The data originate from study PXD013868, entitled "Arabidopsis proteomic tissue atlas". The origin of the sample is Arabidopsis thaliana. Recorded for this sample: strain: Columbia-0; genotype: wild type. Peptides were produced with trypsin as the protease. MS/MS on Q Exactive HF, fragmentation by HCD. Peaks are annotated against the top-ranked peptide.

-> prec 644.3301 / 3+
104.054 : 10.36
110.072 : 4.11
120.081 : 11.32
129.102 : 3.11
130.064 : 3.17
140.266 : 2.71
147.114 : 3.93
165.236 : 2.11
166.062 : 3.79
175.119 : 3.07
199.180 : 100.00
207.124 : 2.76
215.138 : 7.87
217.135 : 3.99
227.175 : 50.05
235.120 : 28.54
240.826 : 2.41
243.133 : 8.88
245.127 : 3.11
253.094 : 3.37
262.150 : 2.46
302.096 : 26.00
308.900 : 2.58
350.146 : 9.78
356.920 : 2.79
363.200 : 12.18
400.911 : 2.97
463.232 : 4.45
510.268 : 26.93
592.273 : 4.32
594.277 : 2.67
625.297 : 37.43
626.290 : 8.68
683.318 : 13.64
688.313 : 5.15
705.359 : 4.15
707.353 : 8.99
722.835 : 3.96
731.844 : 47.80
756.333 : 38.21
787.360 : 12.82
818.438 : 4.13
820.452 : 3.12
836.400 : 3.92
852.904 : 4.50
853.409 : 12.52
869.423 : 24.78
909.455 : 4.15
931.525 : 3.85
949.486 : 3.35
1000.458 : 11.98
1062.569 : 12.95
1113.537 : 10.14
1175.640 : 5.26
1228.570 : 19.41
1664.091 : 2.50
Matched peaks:
- y1 +R, 175.12
- y2 +S, 262.15
- y3 +T, 363.20
- y4 +F, 510.27
- y5 +D, 625.30
- y6 +M, 756.33
- y7 +L, 869.42
- y8 +M, 1000.46
- y9 +L, 1113.54
- y10 +D, 1228.57
- y11++ +H, 683.32
- y12++ +P, 731.84
- y14++ +LE, 852.90
- y15++ +L, 909.46
- b2 +LL, 227.18
- b7, 818.44
- b8 +L, 931.53
- b9 +M, 1062.57
- b10 +L, 1175.64
- y2-NH3, 245.13
- y12-H2O++, 722.84
- y13-H2O++, 787.36
- a2, 199.18
- PH-CO internal, 207.12
- LE-CO internal, 215.14
- PH internal, 235.12
- LE internal, 243.13
- HD internal, 253.09
- PHD internal, 350.15
- PHDL internal, 463.23
- PHDLML internal, 707.35
- immonium M, 104.05
- immonium H, 110.07
- immonium F, 120.08
Interpretation: LLLEPHDLMLMDFTSR
ID confidence: 99%
Also possible: nothing close
Precursor error: -0.4 ppm; Share of listed intensity explained: 83%; Bonds covered: 14 of 15; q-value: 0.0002; Neutral mass: 1929.968 Da